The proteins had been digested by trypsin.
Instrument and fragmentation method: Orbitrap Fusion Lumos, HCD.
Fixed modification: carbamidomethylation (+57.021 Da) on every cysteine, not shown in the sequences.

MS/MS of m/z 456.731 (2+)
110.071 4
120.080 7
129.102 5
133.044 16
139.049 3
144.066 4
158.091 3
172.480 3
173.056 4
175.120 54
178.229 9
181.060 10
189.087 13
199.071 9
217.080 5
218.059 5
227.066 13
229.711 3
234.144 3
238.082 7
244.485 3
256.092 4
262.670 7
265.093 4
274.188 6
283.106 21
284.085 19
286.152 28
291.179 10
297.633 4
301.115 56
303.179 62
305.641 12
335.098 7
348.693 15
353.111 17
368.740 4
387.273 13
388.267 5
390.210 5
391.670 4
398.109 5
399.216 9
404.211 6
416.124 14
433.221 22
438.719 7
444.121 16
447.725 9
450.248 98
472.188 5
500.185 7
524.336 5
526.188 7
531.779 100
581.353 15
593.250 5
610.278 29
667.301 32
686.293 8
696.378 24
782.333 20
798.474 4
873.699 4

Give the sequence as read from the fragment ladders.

Charge 2+ and m/z 456.731 put the neutral mass of the precursor at 911.447 Da.

We read the y series from the C-terminus, starting from water plus a proton (19.018):
y1 175.120: +156.102 = R
y2 274.188: +99.068 = V
y3 387.273: +113.085 = L/I
y4 524.336: +137.063 = H
y5 581.353: +57.017 = G
y6 696.378: +115.025 = D
How far from the last y ion to MH+? 216.08 = maybe D + T, or E + S; order not shown

b ladder as read from the N-terminus, with a proton (1.007) as the base:
b2 217.080: +216.073 = maybe D + T, or E + S; order not shown
b(n) 526.188: +309.108 = an unread stretch
Spacing between the final b ion and MH+ minus water: 368.26 = an unread stretch

Together the steps give [gap 216.073]DGHLVR, with each open stretch written as its mass. Each L may be isoleucine.

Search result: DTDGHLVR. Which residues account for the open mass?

216.073 = DT (calculated 216.075)
The peptide's calculated mass is 911.446 Da.

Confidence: almost certain, 99%
Labelled peaks:
m/z 110.071: Imm-H
m/z 158.091: y1-17
m/z 175.120: y1
m/z 189.087: a2
m/z 199.071: b2-18
m/z 217.080: b2
m/z 262.670: y4^2
m/z 274.188: y2
m/z 291.179: y5^2
m/z 348.693: y6^2
m/z 387.273: y3
m/z 390.210: y7-18^2
m/z 399.216: y7^2
m/z 447.725: parent-18^2
m/z 524.336: y4
m/z 526.188: b5
m/z 581.353: y5
m/z 696.378: y6